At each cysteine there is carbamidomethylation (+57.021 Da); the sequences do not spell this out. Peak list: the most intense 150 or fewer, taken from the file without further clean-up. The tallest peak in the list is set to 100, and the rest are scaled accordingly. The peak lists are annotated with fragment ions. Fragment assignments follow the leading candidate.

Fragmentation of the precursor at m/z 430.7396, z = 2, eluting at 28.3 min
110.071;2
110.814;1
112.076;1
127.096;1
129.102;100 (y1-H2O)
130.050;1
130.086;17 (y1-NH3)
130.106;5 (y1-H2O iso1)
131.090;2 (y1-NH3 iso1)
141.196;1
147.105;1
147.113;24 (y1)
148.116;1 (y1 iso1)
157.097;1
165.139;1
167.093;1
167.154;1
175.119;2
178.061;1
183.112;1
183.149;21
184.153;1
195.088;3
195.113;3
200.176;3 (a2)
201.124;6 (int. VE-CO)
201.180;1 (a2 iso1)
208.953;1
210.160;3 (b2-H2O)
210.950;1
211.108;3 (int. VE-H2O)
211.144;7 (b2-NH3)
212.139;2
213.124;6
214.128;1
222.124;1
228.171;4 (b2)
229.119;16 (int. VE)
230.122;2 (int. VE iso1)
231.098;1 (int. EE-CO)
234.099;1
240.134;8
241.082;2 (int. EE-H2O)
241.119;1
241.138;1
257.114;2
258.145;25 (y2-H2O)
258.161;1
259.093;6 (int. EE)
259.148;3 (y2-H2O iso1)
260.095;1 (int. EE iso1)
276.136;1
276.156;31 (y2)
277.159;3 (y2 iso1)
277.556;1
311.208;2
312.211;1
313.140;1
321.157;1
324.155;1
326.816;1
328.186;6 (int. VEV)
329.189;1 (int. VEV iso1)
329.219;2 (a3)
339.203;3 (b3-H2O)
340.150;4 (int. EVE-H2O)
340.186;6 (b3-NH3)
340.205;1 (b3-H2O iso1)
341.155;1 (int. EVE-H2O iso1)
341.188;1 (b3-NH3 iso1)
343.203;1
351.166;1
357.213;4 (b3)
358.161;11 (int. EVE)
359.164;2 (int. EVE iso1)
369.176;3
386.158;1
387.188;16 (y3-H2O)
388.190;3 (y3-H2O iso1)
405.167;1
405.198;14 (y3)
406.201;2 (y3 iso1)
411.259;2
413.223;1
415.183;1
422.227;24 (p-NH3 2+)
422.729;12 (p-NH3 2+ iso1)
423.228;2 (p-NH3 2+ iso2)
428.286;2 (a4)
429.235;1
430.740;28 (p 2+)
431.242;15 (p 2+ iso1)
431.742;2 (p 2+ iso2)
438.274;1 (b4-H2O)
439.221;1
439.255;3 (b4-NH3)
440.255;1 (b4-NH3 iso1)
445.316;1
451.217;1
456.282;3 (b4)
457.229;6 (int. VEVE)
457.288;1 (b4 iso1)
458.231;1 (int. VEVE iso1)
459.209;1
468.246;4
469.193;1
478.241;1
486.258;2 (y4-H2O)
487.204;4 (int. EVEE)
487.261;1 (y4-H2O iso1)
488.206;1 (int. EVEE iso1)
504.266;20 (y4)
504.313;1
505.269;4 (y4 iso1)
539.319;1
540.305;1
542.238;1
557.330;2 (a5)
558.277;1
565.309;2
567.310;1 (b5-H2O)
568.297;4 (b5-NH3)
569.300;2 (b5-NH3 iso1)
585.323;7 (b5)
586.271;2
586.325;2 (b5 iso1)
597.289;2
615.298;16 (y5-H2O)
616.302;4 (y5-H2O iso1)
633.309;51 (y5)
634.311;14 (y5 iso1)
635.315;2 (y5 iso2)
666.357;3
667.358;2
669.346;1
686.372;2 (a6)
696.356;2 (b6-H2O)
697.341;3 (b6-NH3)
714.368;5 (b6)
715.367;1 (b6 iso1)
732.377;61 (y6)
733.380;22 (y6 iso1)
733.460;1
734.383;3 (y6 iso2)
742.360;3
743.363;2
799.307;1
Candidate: KVEVEEK (99%)
Molecular formula: C37H65N9O14
Theoretical neutral mass: 859.4651 Da
Error: -0.5 ppm
Bond coverage: 6 of 6
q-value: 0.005
Residues the ladder does not order: none

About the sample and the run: Proteolysis: trypsin. Tandem mass spectra were obtained on Orbitrap Exploris 480 by means of HCD fragmentation.